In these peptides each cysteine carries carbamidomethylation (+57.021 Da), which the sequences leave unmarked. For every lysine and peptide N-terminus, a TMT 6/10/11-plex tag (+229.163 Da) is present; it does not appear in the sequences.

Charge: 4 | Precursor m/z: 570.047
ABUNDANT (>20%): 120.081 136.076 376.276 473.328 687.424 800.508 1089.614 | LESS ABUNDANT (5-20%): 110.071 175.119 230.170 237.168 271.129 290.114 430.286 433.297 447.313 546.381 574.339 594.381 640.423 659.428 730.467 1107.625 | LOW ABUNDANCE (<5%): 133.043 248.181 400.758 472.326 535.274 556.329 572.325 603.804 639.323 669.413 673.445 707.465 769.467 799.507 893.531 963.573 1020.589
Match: LSPLEACAHSFFDELRR, 0.90
Elemental formula: C98[13C]4H158N27[15N]O29S
Share of listed intensity explained: 18%
Backbone bonds with an ion: 7 of 16
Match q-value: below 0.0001
Protein: Glycogen synthase kinase-3 alpha (Gsk3a, Q2NL51)
Taxon: Mus musculus
Measured neutral mass: 2276.159 Da
Order not fixed by the main ion series: L1-S2, P3-L4, A6-C7, S10-R16
Fragment matches:
immonium H	110.071
immonium F	120.081
immonium C(cam)	133.043
y1	175.119
cleaved tag	230.170
b2	430.286
y8^2	535.274
y9^2	603.804
y10^2	639.323
b4	640.423
b5	769.467

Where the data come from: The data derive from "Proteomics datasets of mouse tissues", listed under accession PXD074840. The biological source of the sample is Mus musculus. Sample conditions: strain: C57BL/6N; sex: male and female mixed in TMT set. The enzyme used for digestion was trypsin. The measurements used Orbitrap Exploris 240 as the mass spectrometer and HCD for fragmentation.